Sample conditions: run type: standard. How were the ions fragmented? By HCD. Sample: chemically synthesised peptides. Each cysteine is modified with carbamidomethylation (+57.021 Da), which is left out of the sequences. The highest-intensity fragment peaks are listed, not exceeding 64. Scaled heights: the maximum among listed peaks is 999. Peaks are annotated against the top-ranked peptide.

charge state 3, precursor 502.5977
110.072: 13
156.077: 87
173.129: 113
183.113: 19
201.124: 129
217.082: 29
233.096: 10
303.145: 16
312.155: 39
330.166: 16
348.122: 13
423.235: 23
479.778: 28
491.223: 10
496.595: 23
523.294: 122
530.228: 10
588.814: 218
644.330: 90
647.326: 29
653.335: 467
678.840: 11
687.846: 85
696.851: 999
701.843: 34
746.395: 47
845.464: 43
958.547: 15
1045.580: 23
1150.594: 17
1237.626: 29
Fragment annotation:
ion	m/z
imm H	110.072
y(1)	156.077
a(2)	173.129
b(2)-H2O	183.113
b(2)	201.124
internal SE	217.082
y(2)	303.145
b(3)-H2O	312.155
b(3)	330.166
internal SEM	348.122
y(7) 2+	423.235
y(8) 2+	479.778
y(4)	491.223
prec-H2O 3+	496.595
y(9) 2+	523.294
b(5)-H2O	530.228
y(10) 2+	588.814
y(11)-H2O 2+	644.330
y(5)	647.326
y(11) 2+	653.335
y(12)-H2O 2+	687.846
y(12) 2+	696.851
y(6)	746.395
y(7)	845.464
y(8)	958.547
y(9)	1045.580
Best match: ISEMSLVVRTSFH
Confidence: near certain
Modified residues: none
Share of listed intensity explained: 96%